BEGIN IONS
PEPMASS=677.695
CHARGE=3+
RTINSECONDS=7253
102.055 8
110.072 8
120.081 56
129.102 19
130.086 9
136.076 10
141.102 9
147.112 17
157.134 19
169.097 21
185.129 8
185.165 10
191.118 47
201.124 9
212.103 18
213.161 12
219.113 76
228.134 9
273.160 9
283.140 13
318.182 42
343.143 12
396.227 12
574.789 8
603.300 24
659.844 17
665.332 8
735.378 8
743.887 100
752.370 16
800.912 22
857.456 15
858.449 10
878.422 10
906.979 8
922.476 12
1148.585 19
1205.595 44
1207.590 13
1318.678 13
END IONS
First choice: AFVLNPAIGPEGLSGSSRMK
Confidence in the match: 99%
Modifications: none
Elemental formula: C89H147N25O27S
Explained intensity: 88%
Bond coverage: 10 of 19
From protein: Glucokinase regulatory protein (GCKR, Q14397)
Residues: 242-261
Neutral mass: 2030.063 Da
What each peak is: 102.06: imm. E; 120.08: imm. F; 129.10: y1-H2O; 130.09: y1-NH3; 141.10: int(PA-CO); 147.11: y1; 157.13: int(AI-CO); 169.10: int(PA); 185.13: int(AI); 185.17: int(VL-CO); 191.12: a2; 201.12: int(LS); 212.10: int(NP); 213.16: int(VL); 219.11: b2; 228.13: int(LN); 283.14: int(NPA); 318.18: b3; 396.23: int(LNPA); 574.79: y11^2+; 603.30: y12^2+; 659.84: y13^2+; 735.38: y15-NH3^2+; 743.89: y15^2+; 752.37: y7; 800.91: y16^2+; 857.46: y17^2+; 906.98: y18^2+; 922.48: y9; 1205.60: y12; 1318.68: y13

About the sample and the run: Sample source (organism): Homo sapiens. Experimental condition: method: Q Exactive, LC-MS/MS. Proteolysis was carried out with trypsin. Acquired with HCD fragmentation.